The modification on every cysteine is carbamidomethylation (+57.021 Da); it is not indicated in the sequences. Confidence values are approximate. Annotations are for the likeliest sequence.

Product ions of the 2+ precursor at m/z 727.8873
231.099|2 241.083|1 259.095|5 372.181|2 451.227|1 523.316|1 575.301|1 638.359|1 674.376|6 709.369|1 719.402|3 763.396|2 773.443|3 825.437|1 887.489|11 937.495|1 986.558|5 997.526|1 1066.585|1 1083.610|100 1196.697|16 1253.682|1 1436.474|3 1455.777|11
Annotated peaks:
- 231.099: a(2)
- 241.083: b(2)-18
- 259.095: b(2)
- 372.181: b(3)
- 638.359: internal PVNVVE
- 674.376: y(6)
- 763.396: b(7)-18
- 773.443: y(7)
- 887.489: y(8)
- 986.558: y(9)
- 1066.585: y(10)-17
- 1083.610: y(10)
- 1196.697: y(11)
Top hit: EEIPVNVVEGELK
Match probability: 90%
Mods: none
Calculated mass: 1453.7664 Da
Cleavages seen: 6 of 12
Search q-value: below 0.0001
Observed mass: 1453.760 Da

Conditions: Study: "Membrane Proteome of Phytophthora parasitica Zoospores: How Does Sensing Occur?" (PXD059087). In terms of species, the sample is from Phytophthora nicotianae. Experimental condition: material: zoospore flagella membrane fraction; time: zoospore stage; medium: V8 liquid medium, then 2% water agar for 7 days, zoospores released in water; extract: membrane-enriched (Mem-PER), SDS-PAGE gel band in-gel tryptic digest. Digested with trypsin. Measured on timsTOF Pro.